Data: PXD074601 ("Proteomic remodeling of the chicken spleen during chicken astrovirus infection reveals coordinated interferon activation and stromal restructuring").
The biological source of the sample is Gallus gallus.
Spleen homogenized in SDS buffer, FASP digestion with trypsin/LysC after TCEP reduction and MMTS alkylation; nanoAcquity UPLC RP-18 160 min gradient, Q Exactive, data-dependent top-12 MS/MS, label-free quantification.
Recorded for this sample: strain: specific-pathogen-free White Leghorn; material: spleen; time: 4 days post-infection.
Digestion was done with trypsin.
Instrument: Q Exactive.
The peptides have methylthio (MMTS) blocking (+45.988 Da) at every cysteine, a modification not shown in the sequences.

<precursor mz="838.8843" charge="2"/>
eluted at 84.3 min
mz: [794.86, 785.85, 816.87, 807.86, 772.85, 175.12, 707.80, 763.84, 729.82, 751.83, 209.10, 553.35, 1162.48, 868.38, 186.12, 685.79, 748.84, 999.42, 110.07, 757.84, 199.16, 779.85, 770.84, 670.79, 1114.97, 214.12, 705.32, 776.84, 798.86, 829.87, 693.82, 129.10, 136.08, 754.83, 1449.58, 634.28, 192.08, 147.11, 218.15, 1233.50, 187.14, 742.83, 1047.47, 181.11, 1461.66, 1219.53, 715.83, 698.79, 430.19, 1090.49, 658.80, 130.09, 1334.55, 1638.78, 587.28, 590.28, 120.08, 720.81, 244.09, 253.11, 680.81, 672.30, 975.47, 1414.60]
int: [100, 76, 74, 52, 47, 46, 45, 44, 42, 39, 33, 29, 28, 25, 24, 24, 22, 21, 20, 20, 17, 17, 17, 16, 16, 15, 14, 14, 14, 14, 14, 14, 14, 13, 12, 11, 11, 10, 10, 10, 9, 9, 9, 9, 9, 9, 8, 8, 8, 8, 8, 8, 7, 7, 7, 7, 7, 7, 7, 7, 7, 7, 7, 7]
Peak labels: 175.12 y1 | 634.28 y6 | 705.32 y7 | 868.38 y8 | 999.42 y9 | 1162.48 y10 | 1233.50 y11 | 1334.55 y12 | 1449.58 y13 | 772.85 y14-H2O 2+ | 829.87 p-NH3 2+ | 136.08 immonium Y
Top candidate: LLDTAYMYAGGESER isolated at M+1 (confidence 90%)
PTMs: none; Molecular formula: C72H110N18O26S; Calculated monoisotopic mass: 1674.7559 Da; Intensity explained: 20%; Precursor neutral mass: 1675.754 Da (M+1 peak); Order not fixed by the main ion series: G10-E14